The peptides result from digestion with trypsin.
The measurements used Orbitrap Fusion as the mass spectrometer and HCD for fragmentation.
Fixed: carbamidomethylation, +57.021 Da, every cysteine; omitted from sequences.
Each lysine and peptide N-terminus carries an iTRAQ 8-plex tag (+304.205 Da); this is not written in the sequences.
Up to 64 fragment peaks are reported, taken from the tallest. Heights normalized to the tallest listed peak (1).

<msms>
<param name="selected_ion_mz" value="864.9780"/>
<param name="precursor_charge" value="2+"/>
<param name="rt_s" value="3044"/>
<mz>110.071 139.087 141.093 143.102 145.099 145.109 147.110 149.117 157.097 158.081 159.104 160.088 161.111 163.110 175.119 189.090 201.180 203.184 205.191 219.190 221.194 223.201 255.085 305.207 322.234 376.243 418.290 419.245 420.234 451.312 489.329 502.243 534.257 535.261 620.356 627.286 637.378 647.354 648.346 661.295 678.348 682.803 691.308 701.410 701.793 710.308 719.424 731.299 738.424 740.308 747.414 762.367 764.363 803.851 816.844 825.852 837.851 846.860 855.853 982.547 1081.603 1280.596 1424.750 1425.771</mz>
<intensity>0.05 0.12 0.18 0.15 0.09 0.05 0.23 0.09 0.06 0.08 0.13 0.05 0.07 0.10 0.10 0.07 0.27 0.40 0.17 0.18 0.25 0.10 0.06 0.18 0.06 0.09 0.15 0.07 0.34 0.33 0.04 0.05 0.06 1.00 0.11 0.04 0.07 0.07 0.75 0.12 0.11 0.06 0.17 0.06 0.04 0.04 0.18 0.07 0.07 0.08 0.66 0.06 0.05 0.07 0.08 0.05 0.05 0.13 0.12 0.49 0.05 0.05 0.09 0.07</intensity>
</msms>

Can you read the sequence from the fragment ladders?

Precursor m/z = 864.9780, charge = 2+, neutral mass = 1727.941 Da.

We read the y series from the C-terminus, starting from water plus a proton (19.018):
y1 451.312: +432.294 = K(+304.21)
y? 637.378: +186.066 = a gap that could be W, or A + D, or E + G
y? 738.424: +101.046 = T
y? 982.547: +244.123 = a gap that could be F + P, or L/I + M
y? 1081.603: +99.056 = V
Beyond the last y ion, up to the whole peptide (MH+): 647.35 = a gap, not read here

b ladder from the N-terminus, baseline proton = 1.007:
b1 420.234: +419.227 = D with the terminal +304.21
b2 535.261: +115.027 = D
b3 648.346: +113.085 = L/I
b4 747.414: +99.068 = V

So far the sequence reads DDLV[244.123 Da]T[186.066 Da]K, with masses in place of the unread parts. Each L may be isoleucine.

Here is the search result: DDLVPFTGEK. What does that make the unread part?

244.123 = PF (calculated 244.121)
186.066 = GE (calculated 186.064)
Its calculated mass is 1727.956 Da, and the precursor gives 1727.941.

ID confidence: 99%
Assignments: b1 = 420.234, y1 = 451.312, b2 = 535.261, a3 = 620.356, y3 = 637.378, b3 = 648.346, y4 = 738.424, b4 = 747.414, y6 = 982.547, y7 = 1081.603